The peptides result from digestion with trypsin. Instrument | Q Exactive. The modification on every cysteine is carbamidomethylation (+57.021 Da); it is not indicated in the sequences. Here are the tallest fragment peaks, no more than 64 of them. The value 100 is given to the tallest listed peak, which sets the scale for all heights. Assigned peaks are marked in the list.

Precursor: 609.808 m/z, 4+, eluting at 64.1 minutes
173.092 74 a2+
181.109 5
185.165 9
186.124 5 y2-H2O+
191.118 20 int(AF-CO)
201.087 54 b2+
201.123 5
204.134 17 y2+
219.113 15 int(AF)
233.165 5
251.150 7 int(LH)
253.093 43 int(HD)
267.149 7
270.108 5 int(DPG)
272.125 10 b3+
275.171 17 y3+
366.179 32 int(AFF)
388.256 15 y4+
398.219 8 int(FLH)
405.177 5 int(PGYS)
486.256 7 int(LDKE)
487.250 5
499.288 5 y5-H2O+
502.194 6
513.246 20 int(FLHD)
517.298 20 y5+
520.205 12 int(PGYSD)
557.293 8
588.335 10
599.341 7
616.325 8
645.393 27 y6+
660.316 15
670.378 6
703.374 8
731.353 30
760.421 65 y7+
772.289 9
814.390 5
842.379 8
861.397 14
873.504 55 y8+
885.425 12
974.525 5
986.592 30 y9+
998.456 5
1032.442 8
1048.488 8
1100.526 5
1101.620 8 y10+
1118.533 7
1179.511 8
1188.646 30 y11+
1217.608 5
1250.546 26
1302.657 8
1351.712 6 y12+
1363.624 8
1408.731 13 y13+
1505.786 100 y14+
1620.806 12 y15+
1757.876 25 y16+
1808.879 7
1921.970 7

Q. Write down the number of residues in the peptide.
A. It has 22 residues.

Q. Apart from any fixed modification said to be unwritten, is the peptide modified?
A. None to report.

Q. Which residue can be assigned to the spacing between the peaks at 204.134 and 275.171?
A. Spacing 71.037 -> alanine (A), residue mass 71.037.

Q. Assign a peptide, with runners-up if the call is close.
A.
  AEAFFLHDPGYSDLLDKELAGK 99%